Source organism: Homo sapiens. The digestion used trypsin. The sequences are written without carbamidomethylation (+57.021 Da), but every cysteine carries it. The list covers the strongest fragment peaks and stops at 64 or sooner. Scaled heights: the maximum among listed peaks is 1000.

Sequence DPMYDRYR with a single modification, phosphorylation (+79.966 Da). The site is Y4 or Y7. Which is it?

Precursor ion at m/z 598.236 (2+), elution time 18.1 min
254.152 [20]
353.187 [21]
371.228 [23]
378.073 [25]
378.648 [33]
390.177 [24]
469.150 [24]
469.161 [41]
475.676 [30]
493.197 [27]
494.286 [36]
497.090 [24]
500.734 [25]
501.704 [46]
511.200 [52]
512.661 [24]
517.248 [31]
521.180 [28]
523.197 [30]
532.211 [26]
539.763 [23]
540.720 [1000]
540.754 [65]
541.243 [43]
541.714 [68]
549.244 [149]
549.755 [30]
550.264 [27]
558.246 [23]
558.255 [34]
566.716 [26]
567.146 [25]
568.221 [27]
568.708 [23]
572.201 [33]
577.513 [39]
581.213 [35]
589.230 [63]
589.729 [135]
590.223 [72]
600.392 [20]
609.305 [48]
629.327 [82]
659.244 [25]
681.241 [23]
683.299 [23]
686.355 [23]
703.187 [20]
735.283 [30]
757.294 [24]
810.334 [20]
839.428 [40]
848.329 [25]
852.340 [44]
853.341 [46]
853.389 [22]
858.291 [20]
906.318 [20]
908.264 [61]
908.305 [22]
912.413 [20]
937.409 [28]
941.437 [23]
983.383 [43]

The modification resides on Y4; written in full, DPMY(ph)DRYR. y3 at 494.286, y4 at 609.305 and b6 at 858.291: consistent with Y4, not with Y7.

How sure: 98%
Peak identities:
y3	494.29
y7-NH3²⁺	532.21
y7²⁺	540.72
p-H3PO4²⁺	549.24
p-H2O²⁺	589.23
p-NH3²⁺	589.73
y4	609.31
y5	852.34
y5 iso1	853.34
b6	858.29
internal-PMY(ph)DRY	906.32
y6	983.38